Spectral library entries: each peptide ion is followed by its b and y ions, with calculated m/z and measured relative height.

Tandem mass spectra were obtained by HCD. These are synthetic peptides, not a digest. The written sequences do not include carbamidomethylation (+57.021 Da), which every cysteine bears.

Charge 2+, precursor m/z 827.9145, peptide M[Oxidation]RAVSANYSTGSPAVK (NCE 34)
147.113 | 0.49 <y1+>
246.181 | 0.45 <y2+>
317.218 | 0.10 <y3+>
414.271 | 1.00 <y4+>
455.216 | 0.15 <b8++>
474.249 | 0.08 <b4+>
498.732 | 0.07 <b9++>
549.256 | 0.06 <b10++>
558.325 | 0.08 <y6+>
621.283 | 0.07 <b12++>
632.318 | 0.07 <b6+>
659.372 | 0.08 <y7+>
754.397 | 0.10 <y15++>
909.425 | 0.21 <b8+>
996.457 | 0.12 <b9+>
1097.504 | 0.09 <b10+>
1154.526 | 0.08 <b11+>
1241.558 | 0.40 <b12+>
1409.648 | 0.18 <b14+>

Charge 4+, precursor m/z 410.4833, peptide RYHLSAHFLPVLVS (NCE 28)
106.050 | 0.11 <y1+>
205.118 | 0.05 <y2+>
289.152 | 0.01 <b7+++>
320.172 | 0.01 <b2+>
329.177 | 0.01 <b5++>
338.175 | 0.05 <b8+++>
375.870 | 0.11 <b9+++>
408.221 | 0.02 <b10+++>
433.225 | 0.58 <b7++>
457.231 | 0.02 <b3+>
506.759 | 0.88 <b8++>
563.301 | 1.00 <b9++>
570.315 | 0.01 <b4+>
611.828 | 0.20 <b10++>
657.347 | 0.02 <b5+>
661.362 | 0.20 <b11++>
717.904 | 0.01 <b12++>
728.384 | 0.07 <b6+>
865.443 | 0.08 <b7+>
1012.511 | 0.05 <b8+>
1125.595 | 0.11 <b9+>

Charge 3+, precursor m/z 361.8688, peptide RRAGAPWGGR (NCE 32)
157.108 | 0.14 <b2++>
175.119 | 0.43 <y1+>
221.138 | 0.07 <b4++>
232.140 | 0.06 <y2+>
256.656 | 0.12 <b5++>
286.651 | 0.25 <y5++>
289.162 | 0.75 <y3+>
305.183 | 0.11 <b6++>
398.222 | 0.06 <b7++>
426.733 | 0.11 <b8++>
455.244 | 0.11 <b9++>
464.249 | 0.21 <y9++>
475.241 | 1.00 <y4+>
512.305 | 0.03 <b5+>
572.294 | 0.43 <y5+>
643.331 | 0.03 <y6+>
700.353 | 0.04 <y7+>
771.390 | 0.06 <y8+>

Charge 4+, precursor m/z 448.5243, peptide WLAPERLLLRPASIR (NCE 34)
175.119 | 0.08 <y1+>
288.203 | 0.01 <y2+>
300.171 | 0.02 <b2+>
350.217 | 0.01 <y6++>
371.208 | 0.01 <b3+>
375.235 | 0.01 <y3+>
398.931 | 0.04 <y10+++>
406.759 | 0.02 <y7++>
441.945 | 0.01 <y11+++>
446.272 | 0.01 <y4+>
463.301 | 0.02 <y8++>
474.296 | 0.24 <y12+++>
497.975 | 0.64 <y13+++>
519.843 | 0.03 <y9++>
535.670 | 1.00 <y14+++>
539.659 | 0.01 <b14+++>
543.325 | 0.12 <y5+>
597.893 | 0.01 <y10++>
624.882 | 0.01 <b10++>
662.415 | 0.01 <y11++>
673.409 | 0.01 <b11++>
710.941 | 0.02 <y12++>
746.460 | 0.01 <y13++>

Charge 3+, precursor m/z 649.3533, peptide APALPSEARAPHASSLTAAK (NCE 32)
147.113 | 0.03 <y1+>
169.097 | 0.15 <b2+>
218.150 | 0.02 <y2+>
240.134 | 0.25 <b3+>
289.187 | 0.02 <y3+>
353.218 | 0.09 <b4+>
390.235 | 0.02 <y4+>
590.351 | 0.01 <y6+>
599.820 | 0.01 <b12++>
640.857 | 0.05 <y13++>
677.383 | 0.02 <y7+>
705.378 | 0.01 <y14++>
748.420 | 0.01 <y8+>
748.894 | 0.04 <y15++>
797.421 | 1.00 <y16++>
853.963 | 0.08 <y17++>
889.481 | 0.15 <y18++>
938.008 | 0.01 <y19++>
982.532 | 0.02 <y10+>

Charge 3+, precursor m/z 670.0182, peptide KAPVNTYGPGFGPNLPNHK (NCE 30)
147.113 | 0.29 <y1+>
200.139 | 0.13 <b2+>
410.227 | 0.54 <y7++>
438.738 | 0.46 <y8++>
495.267 | 0.85 <y4+>
589.309 | 0.37 <y11++>
608.352 | 0.17 <y5+>
617.820 | 0.23 <y12++>
722.394 | 0.26 <y6+>
819.447 | 0.68 <y7+>
831.436 | 0.45 <b8+>
876.469 | 1.00 <y8+>
904.958 | 0.31 <y17++>
985.510 | 0.39 <b10+>
1023.537 | 0.18 <y9+>
1080.558 | 0.16 <y10+>
1132.579 | 0.16 <b11+>
1177.611 | 0.15 <y11+>
1189.600 | 0.23 <b12+>